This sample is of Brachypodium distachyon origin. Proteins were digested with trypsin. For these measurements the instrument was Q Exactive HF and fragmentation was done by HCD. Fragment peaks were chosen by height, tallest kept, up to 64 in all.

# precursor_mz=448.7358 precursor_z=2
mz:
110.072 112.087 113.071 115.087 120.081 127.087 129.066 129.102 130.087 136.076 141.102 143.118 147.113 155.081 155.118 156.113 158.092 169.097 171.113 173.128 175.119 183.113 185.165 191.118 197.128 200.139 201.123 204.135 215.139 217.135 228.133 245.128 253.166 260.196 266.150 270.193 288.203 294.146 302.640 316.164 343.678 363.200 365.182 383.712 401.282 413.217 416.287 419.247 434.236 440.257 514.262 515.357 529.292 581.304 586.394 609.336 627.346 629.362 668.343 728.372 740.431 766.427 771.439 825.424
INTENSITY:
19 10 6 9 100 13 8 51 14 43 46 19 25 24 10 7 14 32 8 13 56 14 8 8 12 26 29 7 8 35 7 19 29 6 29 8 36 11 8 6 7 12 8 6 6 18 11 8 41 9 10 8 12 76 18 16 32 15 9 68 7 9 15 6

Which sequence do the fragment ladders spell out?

Given a precursor m/z of 448.7358 and a charge of 2+, the neutral mass equals 895.457 Da.

The y ladder begins at 19.018 (water plus a proton) and is read from the C-terminus:
y1 175.119: +156.101 = R
y3 363.200: +188.081 = a gap consistent with G + M, or S + T
y4 434.236: +71.036 = A
y5 581.304: +147.068 = F
y6 728.372: +147.068 = F
y7 825.424: +97.052 = P
MH+ - last y ion: 71.04 = A

b ions, from the N-terminus, starting at a proton (1.007):
b2 169.097: +168.090 = a gap consistent with A + P
b3 316.164: +147.067 = F

These steps get as far as APFFA<188.081>R, leaving the gaps open.

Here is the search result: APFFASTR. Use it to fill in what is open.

ST weighs 188.080, for the gap of 188.081.
Total: 895.455 Da calculated, 895.457 Da from the precursor.

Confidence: 0.99
Assignments:
imm. R-NH3	112.087
imm. F	120.081
a2	141.102
y1-NH3	158.092
b2	169.097
y1	175.119
b3	316.164
y3	363.200
y7++	413.217
y4	434.236
y5	581.304
y6	728.372
y7	825.424